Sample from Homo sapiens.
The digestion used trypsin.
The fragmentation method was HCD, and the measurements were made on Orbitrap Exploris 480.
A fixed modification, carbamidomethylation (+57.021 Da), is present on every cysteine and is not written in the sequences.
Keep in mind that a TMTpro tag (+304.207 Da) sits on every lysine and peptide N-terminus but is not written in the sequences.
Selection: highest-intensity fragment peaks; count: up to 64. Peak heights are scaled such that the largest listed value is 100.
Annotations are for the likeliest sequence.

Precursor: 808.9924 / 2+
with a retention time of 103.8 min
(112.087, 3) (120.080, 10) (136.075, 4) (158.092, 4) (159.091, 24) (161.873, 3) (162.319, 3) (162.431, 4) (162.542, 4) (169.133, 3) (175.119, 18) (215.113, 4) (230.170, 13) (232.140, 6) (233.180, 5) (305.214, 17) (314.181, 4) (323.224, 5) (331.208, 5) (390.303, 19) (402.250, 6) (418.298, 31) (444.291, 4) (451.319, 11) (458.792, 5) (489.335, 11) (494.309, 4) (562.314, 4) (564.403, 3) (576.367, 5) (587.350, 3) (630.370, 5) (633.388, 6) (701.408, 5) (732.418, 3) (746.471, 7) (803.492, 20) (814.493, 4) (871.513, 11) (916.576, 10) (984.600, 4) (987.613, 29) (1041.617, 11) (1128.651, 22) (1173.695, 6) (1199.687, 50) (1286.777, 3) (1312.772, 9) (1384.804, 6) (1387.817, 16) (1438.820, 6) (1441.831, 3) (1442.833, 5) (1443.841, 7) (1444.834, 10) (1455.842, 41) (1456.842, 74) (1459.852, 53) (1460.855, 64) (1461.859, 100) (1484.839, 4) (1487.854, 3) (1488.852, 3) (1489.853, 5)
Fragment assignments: 175.119 y1+ +R | 232.140 y2+ +G | 331.208 y3+ +V | 444.291 y4+ +I | 630.370 y5+ +W | 701.408 y6+ +A | 814.493 y7+ +L | 871.513 y8+ +G | 984.600 y9+ +L | 1041.617 y10+ +G | 1128.651 y11+ +S | 1199.687 y12+ +A | 418.298 b1+ +I | 489.335 b2+ +A | 576.367 b3+ +S | 633.388 b4+ +G | 746.471 b5+ +L | 803.492 b6+ +G | 916.576 b7+ +L | 987.613 b8+ +A | 1173.695 b9+ +W | 1286.777 b10+ +I | 158.092 y1-NH3+ | 215.113 y2-NH3+ | 314.181 y3-NH3+ | 390.303 a1+ | 112.087 imm. R-NH3 | 159.091 imm. W | 305.214 intact tag
Matches:
#1 IASGLGLAWIVGR [99%]
Elemental formula: C69[13C]7H126N18[15N]2O18
Mass error: -2.0 ppm
Explained intensity: 41%
Cleavages seen: 12 of 12
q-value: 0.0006
From protein: Glutathione S-transferase 3, mitochondrial (MGST3, O14880)
Protein's organism: Homo sapiens